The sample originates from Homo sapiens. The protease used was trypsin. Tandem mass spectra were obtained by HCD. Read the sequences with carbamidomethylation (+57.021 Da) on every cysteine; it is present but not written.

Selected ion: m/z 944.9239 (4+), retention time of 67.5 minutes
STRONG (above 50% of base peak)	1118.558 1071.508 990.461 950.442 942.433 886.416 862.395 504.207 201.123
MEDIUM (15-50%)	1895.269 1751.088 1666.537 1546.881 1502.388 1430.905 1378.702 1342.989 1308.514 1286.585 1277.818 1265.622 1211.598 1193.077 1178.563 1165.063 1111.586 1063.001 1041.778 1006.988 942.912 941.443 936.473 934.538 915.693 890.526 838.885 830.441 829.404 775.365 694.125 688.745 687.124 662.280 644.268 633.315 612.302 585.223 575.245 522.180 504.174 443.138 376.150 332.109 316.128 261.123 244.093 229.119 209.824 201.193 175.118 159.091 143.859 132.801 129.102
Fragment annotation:
| m/z | ion |
|---|---|
| 175.12 | y1 |
| 612.30 | y4 |
| 775.37 | y5 |
| 862.40 | y6 |
| 990.46 | y7 |
| 1118.56 | y8 |
| 1265.62 | y9 |
| 633.32 | y9++ |
| 1378.70 | y10 |
| 886.42 | y13++ |
| 950.44 | y14++ |
| 1006.99 | y15++ |
| 1071.51 | y16++ |
| 1178.56 | y18++ |
| 1286.59 | y20++ |
| 229.12 | b2 |
| 941.44 | y14-H2O++ |
| 1063.00 | y16-NH3++ |
| 201.12 | a2 |
| 244.09 | internal DQ |
| 261.12 | internal PY |
| 316.13 | internal WE |
| 332.11 | internal SED |
| 376.15 | internal PYD |
| 504.21 | internal PYDQ |
| 522.18 | internal QDYD |
| 575.25 | internal PYDQA |
| 662.28 | internal PYDQAS |
| 159.09 | imm W |
Putative peptide: DLPYDQASWESEDVEIQDYDLFKQSYWNHR, probability 0.99
PTMs: none
Molecular formula: C170H234N42O57
Calculated mass: 3775.6703 Da
Precursor error: -1.0 ppm
Backbone bonds with an ion: 15 of 29
Protein: Chromodomain-helicase-DNA-binding protein 4 (CHD4, Q14839)
Protein positions: 646-675
Order taken from the database: D1-L2, P3-E10, S11-E12, D13-V14, D18-D20, W27-H29